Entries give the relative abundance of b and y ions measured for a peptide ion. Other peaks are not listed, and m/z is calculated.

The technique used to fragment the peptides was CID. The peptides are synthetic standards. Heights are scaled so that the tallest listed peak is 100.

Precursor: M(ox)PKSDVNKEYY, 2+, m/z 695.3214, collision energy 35
1) 245.095 | 3 [b2]
2) 345.145 | 15 [y2]
3) 373.190 | 1 [b3]
4) 394.684 | 1 [b7++]
5) 408.200 | 1 [y6++]
6) 458.731 | 7 [b8++]
7) 460.222 | 4 [b4]
8) 465.714 | 1 [y7++]
9) 474.187 | 3 [y3]
10) 509.230 | 6 [y8++]
11) 523.253 | 36 [b9++]
12) 573.277 | 65 [y9++]
13) 575.249 | 15 [b5]
14) 602.282 | 9 [y4]
15) 604.784 | 100 [b10++]
16) 621.804 | 3 [y10++]
17) 716.325 | 8 [y5]
18) 788.361 | 12 [b7]
19) 815.393 | 9 [y6]
20) 916.456 | 14 [b8]
21) 930.420 | 6 [y7]
22) 1017.452 | 12 [y8]
23) 1045.498 | 10 [b9]
24) 1145.547 | 6 [y9]
25) 1242.600 | 1 [y10]

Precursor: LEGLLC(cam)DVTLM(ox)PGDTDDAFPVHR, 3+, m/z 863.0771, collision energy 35
1) 243.134 | 1 [b2]
2) 300.155 | 7 [b3]
3) 312.178 | 3 [y2]
4) 328.187 | 1 [y5++]
5) 363.706 | 1 [y6++]
6) 411.246 | 1 [y3]
7) 413.239 | 6 [b4]
8) 421.219 | 3 [y7++]
9) 478.733 | 1 [y8++]
10) 508.299 | 25 [y4]
11) 526.324 | 6 [b5]
12) 529.257 | 4 [y9++]
13) 586.770 | 1 [y10++]
14) 615.281 | 2 [y11++]
15) 655.367 | 12 [y5]
16) 663.807 | 44 [y12++]
17) 686.354 | 7 [b6]
18) 726.405 | 4 [y6]
19) 737.325 | 40 [y13++]
20) 801.381 | 7 [b7]
21) 841.432 | 7 [y7]
22) 844.391 | 41 [y15++]
23) 893.925 | 9 [y16++]
24) 900.450 | 9 [b8]
25) 951.439 | 29 [y17++]
26) 956.458 | 5 [y8]
27) 1001.497 | 36 [b9]
28) 1031.454 | 100 [y18++]
29) 1057.506 | 11 [y9]
30) 1087.996 | 76 [y19++]
31) 1114.581 | 10 [b10]
32) 1144.538 | 8 [y20++]
33) 1173.049 | 68 [y21++]
34) 1207.056 | 5 [b22++]
35) 1229.555 | 3 [y11]
36) 1237.570 | 5 [y22++]
37) 1261.617 | 17 [b11]
38) 1326.607 | 14 [y12]
39) 1358.669 | 1 [b12]
40) 1415.691 | 1 [b13]
41) 1473.643 | 1 [y13]
42) 1530.718 | 1 [b14]
43) 1586.727 | 1 [y14]
44) 1631.766 | 1 [b15]
45) 1687.774 | 1 [y15]
46) 1746.792 | 1 [b16]
47) 1786.843 | 1 [y16]
48) 1861.819 | 1 [b17]
49) 1932.857 | 1 [b18]

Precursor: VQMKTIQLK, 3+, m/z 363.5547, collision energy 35
1) 147.113 | 2 [y1]
2) 228.134 | 27 [b2]
3) 251.173 | 1 [y4++]
4) 260.197 | 8 [y2]
5) 294.662 | 2 [b5++]
6) 301.697 | 10 [y5++]
7) 351.204 | 3 [b6++]
8) 359.175 | 1 [b3]
9) 388.255 | 8 [y3]
10) 415.234 | 1 [b7++]
11) 431.265 | 100 [y7++]
12) 471.776 | 2 [b8++]
13) 487.270 | 42 [b4]
14) 495.294 | 33 [y8++]
15) 501.340 | 7 [y4]
16) 588.317 | 1 [b5]
17) 602.387 | 14 [y5]
18) 701.401 | 1 [b6]
19) 730.482 | 2 [y6]
20) 829.460 | 1 [b7]
21) 861.523 | 1 [y7]

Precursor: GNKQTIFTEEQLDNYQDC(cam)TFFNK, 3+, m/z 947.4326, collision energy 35
1) 265.140 | 1 [b5++]
2) 278.150 | 1 [y4++]
3) 300.167 | 3 [b3]
4) 395.216 | 3 [b7++]
5) 408.224 | 41 [y3]
6) 428.225 | 11 [b4]
7) 466.203 | 5 [y7++]
8) 510.261 | 6 [b9++]
9) 529.273 | 10 [b5]
10) 530.232 | 7 [y8++]
11) 555.293 | 35 [y4]
12) 611.763 | 12 [y9++]
13) 638.812 | 13 [b11++]
14) 642.357 | 54 [b6]
15) 656.340 | 32 [y5]
16) 668.785 | 9 [y10++]
17) 695.354 | 11 [b12++]
18) 726.298 | 9 [y11++]
19) 752.868 | 35 [b13++]
20) 782.840 | 26 [y12++]
21) 789.425 | 57 [b7]
22) 809.889 | 15 [b14++]
23) 816.371 | 50 [y6]
24) 846.870 | 27 [y13++]
25) 890.473 | 40 [b8]
26) 891.421 | 96 [b15++]
27) 911.391 | 68 [y14++]
28) 931.398 | 100 [y7]
29) 955.450 | 1 [b16++]
30) 975.912 | 14 [y15++]
31) 1012.963 | 44 [b17++]
32) 1019.516 | 24 [b9]
33) 1026.436 | 45 [y16++]
34) 1059.456 | 92 [y8]
35) 1092.979 | 17 [b18++]
36) 1099.970 | 99 [y17++]
37) 1143.503 | 22 [b19++]
38) 1148.558 | 27 [b10]
39) 1156.512 | 13 [y18++]
40) 1217.037 | 28 [b20++]
41) 1222.520 | 44 [y9]
42) 1271.066 | 9 [y20++]
43) 1276.617 | 21 [b11]
44) 1290.571 | 25 [b21++]
45) 1336.563 | 40 [y10]
46) 1347.593 | 31 [b22++]
47) 1389.701 | 3 [b12]
48) 1392.135 | 4 [y22++]
49) 1451.590 | 60 [y11]
50) 1504.728 | 8 [b13]
51) 1564.674 | 16 [y12]
52) 1618.771 | 6 [b14]
53) 1692.732 | 1 [y13]
54) 1781.834 | 1 [b15]

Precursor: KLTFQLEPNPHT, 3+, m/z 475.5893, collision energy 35
1) 129.066 | 1 [y2++]
2) 172.121 | 1 [b3++]
3) 177.592 | 1 [y3++]
4) 234.614 | 1 [y4++]
5) 242.186 | 2 [b2]
6) 257.124 | 1 [y2]
7) 283.140 | 33 [y5++]
8) 309.684 | 7 [b5++]
9) 343.234 | 4 [b3]
10) 347.661 | 2 [y6++]
11) 354.177 | 3 [y3]
12) 366.226 | 9 [b6++]
13) 404.203 | 3 [y7++]
14) 430.747 | 72 [b7++]
15) 468.220 | 1 [y4]
16) 468.233 | 1 [y8++]
17) 479.274 | 1 [b8++]
18) 490.302 | 5 [b4]
19) 536.295 | 2 [b9++]
20) 541.767 | 1 [y9++]
21) 565.273 | 100 [y5]
22) 592.291 | 2 [y10++]
23) 618.361 | 13 [b5]
24) 648.833 | 1 [y11++]
25) 653.351 | 2 [b11++]
26) 694.315 | 5 [y6]
27) 731.445 | 8 [b6]
28) 807.400 | 3 [y7]
29) 860.488 | 15 [b7]

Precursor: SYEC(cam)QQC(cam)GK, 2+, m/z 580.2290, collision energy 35
1) 204.134 | 11 [y2]
2) 251.103 | 29 [b2]
3) 310.645 | 3 [y5++]
4) 364.165 | 42 [y3]
5) 380.145 | 11 [b3]
6) 390.660 | 1 [y6++]
7) 455.181 | 61 [y7++]
8) 492.223 | 32 [y4]
9) 536.713 | 15 [y8++]
10) 540.176 | 21 [b4]
11) 620.282 | 28 [y5]
12) 668.234 | 14 [b5]
13) 780.313 | 97 [y6]
14) 796.293 | 18 [b6]
15) 909.355 | 100 [y7]
16) 956.324 | 13 [b7]
17) 1013.345 | 7 [b8]

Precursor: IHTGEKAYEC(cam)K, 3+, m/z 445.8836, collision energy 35
1) 147.113 | 1 [y1]
2) 154.075 | 1 [y2++]
3) 205.113 | 1 [b4++]
4) 251.150 | 24 [b2]
5) 300.128 | 1 [y4++]
6) 307.143 | 11 [y2]
7) 333.682 | 1 [b6++]
8) 335.647 | 6 [y5++]
9) 352.198 | 3 [b3]
10) 369.201 | 3 [b7++]
11) 399.694 | 2 [y6++]
12) 409.219 | 1 [b4]
13) 436.186 | 6 [y3]
14) 450.732 | 1 [b8++]
15) 464.216 | 1 [y7++]
16) 492.726 | 8 [y8++]
17) 515.254 | 5 [b9++]
18) 538.262 | 4 [b5]
19) 543.250 | 100 [y9++]
20) 595.269 | 6 [b10++]
21) 599.249 | 9 [y4]
22) 611.780 | 10 [y10++]
23) 666.357 | 3 [b6]
24) 670.286 | 7 [y5]
25) 737.394 | 1 [b7]
26) 798.381 | 1 [y6]
27) 900.457 | 1 [b8]
28) 927.424 | 1 [y7]
29) 984.445 | 1 [y8]
30) 1029.500 | 1 [b9]
31) 1085.493 | 1 [y9]